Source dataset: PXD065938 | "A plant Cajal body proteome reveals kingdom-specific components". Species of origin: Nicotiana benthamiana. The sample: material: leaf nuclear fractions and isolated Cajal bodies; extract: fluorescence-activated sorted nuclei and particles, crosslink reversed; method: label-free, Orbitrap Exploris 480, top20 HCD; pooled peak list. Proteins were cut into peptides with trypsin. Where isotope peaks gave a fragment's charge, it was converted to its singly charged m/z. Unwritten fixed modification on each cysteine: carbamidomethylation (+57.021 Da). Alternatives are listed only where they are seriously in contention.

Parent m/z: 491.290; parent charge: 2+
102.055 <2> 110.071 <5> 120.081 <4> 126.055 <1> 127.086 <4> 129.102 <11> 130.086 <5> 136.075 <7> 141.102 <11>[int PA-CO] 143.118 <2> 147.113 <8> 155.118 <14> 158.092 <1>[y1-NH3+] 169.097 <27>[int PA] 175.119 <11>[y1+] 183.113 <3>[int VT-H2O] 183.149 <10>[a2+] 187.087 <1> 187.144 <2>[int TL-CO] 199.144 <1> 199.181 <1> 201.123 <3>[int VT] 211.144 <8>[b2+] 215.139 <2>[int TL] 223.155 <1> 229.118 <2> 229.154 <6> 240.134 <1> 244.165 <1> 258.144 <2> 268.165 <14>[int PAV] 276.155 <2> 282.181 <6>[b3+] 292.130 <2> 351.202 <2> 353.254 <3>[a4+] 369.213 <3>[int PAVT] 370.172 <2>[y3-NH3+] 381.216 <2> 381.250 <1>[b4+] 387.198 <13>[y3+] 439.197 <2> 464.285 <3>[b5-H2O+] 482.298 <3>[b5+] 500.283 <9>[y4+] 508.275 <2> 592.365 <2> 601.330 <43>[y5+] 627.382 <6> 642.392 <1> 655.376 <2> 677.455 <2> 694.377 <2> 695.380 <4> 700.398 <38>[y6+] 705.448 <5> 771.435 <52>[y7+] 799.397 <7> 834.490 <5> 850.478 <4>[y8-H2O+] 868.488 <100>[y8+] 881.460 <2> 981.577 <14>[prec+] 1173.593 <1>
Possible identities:
#1 IPAVTLPDR [0.99]
PTMs: none
Molecular formula: C44H76N12O13
Explained intensity: 74%
Bonds covered: 7 of 8
Observed mass: 980.565 Da
Stretches of unproven order: P7-D8